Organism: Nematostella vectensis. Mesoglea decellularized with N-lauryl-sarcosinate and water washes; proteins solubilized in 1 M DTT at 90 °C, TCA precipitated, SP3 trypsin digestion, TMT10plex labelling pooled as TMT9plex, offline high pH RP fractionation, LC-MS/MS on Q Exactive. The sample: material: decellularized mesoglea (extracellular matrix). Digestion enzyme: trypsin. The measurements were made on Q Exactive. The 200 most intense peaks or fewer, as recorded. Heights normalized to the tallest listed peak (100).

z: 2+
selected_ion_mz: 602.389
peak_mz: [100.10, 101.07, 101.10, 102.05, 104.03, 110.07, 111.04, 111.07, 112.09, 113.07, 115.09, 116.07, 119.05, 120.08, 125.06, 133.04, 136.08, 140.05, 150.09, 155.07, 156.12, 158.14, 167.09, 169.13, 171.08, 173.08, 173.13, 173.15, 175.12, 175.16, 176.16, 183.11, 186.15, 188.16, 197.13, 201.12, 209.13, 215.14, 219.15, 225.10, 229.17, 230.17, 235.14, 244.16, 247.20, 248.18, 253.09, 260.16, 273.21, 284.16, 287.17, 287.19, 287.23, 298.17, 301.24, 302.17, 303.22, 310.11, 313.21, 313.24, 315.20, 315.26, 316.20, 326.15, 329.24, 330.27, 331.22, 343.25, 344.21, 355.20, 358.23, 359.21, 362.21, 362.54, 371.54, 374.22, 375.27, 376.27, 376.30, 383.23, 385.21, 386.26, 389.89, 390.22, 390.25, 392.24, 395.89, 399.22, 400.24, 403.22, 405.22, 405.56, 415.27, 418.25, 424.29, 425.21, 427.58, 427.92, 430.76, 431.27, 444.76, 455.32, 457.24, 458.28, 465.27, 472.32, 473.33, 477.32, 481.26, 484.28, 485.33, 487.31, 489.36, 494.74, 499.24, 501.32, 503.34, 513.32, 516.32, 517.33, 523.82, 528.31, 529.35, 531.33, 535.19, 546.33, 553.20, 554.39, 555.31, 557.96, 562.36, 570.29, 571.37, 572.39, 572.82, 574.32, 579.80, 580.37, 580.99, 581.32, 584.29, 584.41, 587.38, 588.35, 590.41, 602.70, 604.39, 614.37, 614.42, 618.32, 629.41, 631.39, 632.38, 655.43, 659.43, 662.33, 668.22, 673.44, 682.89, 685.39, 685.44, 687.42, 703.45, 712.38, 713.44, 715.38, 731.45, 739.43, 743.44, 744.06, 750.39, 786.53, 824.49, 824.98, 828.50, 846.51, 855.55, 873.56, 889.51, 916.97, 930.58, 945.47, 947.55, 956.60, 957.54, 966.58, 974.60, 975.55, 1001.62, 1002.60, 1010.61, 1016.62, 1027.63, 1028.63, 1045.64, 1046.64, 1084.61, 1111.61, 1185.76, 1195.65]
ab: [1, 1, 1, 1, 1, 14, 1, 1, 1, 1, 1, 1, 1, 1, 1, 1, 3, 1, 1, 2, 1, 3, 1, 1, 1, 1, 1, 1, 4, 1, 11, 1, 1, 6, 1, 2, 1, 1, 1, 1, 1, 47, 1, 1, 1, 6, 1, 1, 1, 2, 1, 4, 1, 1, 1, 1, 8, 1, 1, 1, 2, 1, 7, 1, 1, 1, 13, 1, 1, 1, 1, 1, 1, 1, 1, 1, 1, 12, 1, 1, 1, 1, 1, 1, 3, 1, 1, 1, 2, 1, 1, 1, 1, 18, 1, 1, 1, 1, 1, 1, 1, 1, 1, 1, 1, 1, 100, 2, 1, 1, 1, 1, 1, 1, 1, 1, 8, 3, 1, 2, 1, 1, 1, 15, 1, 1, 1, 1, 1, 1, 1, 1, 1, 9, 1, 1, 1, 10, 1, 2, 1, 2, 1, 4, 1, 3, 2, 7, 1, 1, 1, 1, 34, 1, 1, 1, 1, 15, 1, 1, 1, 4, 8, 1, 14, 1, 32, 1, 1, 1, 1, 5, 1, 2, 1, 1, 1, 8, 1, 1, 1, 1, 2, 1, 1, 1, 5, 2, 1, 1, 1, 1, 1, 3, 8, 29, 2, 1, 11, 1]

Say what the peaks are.
y1 at 376.27, y2 at 473.33, y3 at 572.39, y4 at 673.44, y5 at 786.53, y6 at 873.56, b1 at 331.22, b2 at 418.25, b3 at 531.33, b4 at 632.38, b5 at 731.45, b6 at 828.50, y2-H2O at 455.32, y3-H2O at 554.39, y4-H2O at 655.43, y6-H2O at 855.55, b2-H2O at 400.24, b3-H2O at 513.32, b4-H2O at 614.37, b5-H2O at 713.44, a1 at 303.22, a2 at 390.25, a3 at 503.34, a4 at 604.39, a5 at 703.45, int VP-CO at 169.13, int SI-CO at 173.13, int SI-H2O at 183.11, int VP at 197.13, int SI at 201.12, int IT at 215.14, int SIT-H2O at 284.16, int TVP at 298.17, int SIT at 302.17, whole tag at 230.17

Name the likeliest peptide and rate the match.
(tmt)-TSITVPK(tmt)
Probability: 99%

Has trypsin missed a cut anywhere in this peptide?
It has none.

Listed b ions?
b1, b2, b3, b4, b5 and b6.

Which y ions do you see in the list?
y1, y2, y3, y4, y5 and y6.